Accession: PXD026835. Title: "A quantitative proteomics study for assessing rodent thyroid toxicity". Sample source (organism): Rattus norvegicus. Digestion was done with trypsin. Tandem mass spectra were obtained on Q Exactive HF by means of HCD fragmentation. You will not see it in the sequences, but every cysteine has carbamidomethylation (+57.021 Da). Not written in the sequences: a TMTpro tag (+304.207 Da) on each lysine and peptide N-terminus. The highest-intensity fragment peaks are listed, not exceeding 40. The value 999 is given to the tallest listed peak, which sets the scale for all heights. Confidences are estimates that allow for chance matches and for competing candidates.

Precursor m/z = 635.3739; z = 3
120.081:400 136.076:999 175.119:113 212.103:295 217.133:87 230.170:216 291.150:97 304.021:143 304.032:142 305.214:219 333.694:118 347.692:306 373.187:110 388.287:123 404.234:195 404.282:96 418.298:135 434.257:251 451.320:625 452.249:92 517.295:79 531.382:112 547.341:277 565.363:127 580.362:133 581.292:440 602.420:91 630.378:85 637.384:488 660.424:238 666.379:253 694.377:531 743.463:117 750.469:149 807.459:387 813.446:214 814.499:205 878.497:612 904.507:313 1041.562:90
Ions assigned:
y1: 451.320
y2: 580.362
y3: 637.384
y4: 750.469
b1: 452.249
b2: 581.292
b3: 694.377
b4: 807.459
b5: 878.497
b6: 1041.562
b2-64: 517.295
b3-64: 630.378
b4-64: 743.463
b5-64: 814.499
a3: 666.379
immonium Y: 136.076
cleaved tag: 305.214
Best candidate: M[+15.9949]ELLAYLLGEK - very strong, 99%
Mass error: +0.7 ppm
Share of listed intensity explained: 57%
Backbone bonds with an ion: 10 of 10
Neutral mass: 1903.100 Da